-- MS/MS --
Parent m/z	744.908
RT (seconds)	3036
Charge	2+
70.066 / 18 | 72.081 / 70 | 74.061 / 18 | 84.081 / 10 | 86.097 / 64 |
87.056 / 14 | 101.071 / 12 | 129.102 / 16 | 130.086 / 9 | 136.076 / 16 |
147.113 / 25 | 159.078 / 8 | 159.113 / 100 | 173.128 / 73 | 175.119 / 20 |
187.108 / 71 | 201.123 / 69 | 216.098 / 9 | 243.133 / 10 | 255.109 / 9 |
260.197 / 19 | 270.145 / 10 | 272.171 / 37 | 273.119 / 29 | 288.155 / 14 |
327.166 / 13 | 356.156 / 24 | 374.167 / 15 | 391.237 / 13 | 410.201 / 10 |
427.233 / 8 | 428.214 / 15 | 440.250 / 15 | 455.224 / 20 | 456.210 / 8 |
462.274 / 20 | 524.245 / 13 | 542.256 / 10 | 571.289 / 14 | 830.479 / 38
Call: SVTGNTVPASIAMLK
Conf.: 0.99
Mods: none
Elemental formula: C64H113N17O21S
Calculated mass: 1487.8018 Da
Matched intensity: 80%
Measured neutral mass: 1487.801 Da
Stretches of unproven order: S1-V2, G4-V7, P8-I11
Assigned peaks:
70.07,Imm-P
72.08,Imm-V
74.06,Imm-T
84.08,Imm-K-NH3
86.10,Imm-L/I
87.06,Imm-N
129.10,y1-H2O
130.09,y1-NH3
147.11,y1
159.08,TG internal
159.11,a2
173.13,VT-CO internal
187.11,b2
201.12,VT internal
216.10,NT internal
255.11,TGN-H2O internal
260.20,y2
270.15,b3-H2O
273.12,TGN internal
288.16,b3
327.17,b4-H2O
374.17,TGNT internal
391.24,y3
440.25,PASIA internal
462.27,y4
542.26,b6-H2O
571.29,PASIAM internal
830.48,y8

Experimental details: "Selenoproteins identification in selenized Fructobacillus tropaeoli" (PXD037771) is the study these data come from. Sampled organism(s): Fructobacillus tropaeoli. Experimental condition: strain: CRL 2034; material: cell-free extract; medium: MRSf; time: 24 h growth; extract: size-exclusion chromatography selenium peak fraction, trypsin digest. Digestion of the proteins employed trypsin. Run on Q Exactive HF, fragmented with HCD.